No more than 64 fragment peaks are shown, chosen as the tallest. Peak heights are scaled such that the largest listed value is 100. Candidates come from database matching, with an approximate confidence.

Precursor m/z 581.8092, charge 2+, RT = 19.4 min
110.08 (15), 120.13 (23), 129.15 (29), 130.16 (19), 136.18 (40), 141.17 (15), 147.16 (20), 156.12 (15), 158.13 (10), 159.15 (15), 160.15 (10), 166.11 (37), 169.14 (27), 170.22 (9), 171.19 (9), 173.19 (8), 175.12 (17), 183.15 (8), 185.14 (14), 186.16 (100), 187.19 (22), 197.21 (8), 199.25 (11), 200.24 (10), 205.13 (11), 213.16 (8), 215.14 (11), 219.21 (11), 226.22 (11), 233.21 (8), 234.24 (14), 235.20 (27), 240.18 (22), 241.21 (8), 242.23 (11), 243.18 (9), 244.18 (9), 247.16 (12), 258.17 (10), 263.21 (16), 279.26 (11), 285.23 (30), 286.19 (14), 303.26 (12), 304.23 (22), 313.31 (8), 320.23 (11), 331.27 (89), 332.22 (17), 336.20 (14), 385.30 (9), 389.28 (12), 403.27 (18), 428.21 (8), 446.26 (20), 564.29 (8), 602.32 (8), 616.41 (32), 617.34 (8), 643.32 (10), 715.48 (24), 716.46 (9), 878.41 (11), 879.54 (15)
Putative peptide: ANVYVGIDPSK, 99%
Modifications: none | Formula: C52H83N13O17 | Precursor mass error: +0.7 ppm | Backbone bonds with an ion: 8 of 10 | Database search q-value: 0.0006 | Observed mass: 1161.604 Da | Order taken from the database: A1-N2, G6-I7
Fragment matches:
| m/z | ion |
|---|---|
| 129.15 | y1-H2O |
| 136.18 | Imm-Y |
| 147.16 | y1 |
| 158.13 | a2 |
| 169.14 | b2-NH3 |
| 186.16 | b2 |
| 234.24 | y2 |
| 285.23 | b3 |
| 331.27 | y3 |
| 446.26 | y4 |
| 616.41 | y6 |
| 617.34 | y6 iso1 |
| 715.48 | y7 |
| 716.46 | y7 iso1 |
| 878.41 | y8 |

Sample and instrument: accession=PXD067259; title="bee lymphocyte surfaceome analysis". Sample: Apis mellifera. Conditions of this sample: material: hemocytes; extract: cell-surface tryptic shaving peptides. Proteolysis: trypsin. Instrument and fragmentation method: Orbitrap Exploris 240, HCD. Expect fragment mass errors of up to 0.5 m/z.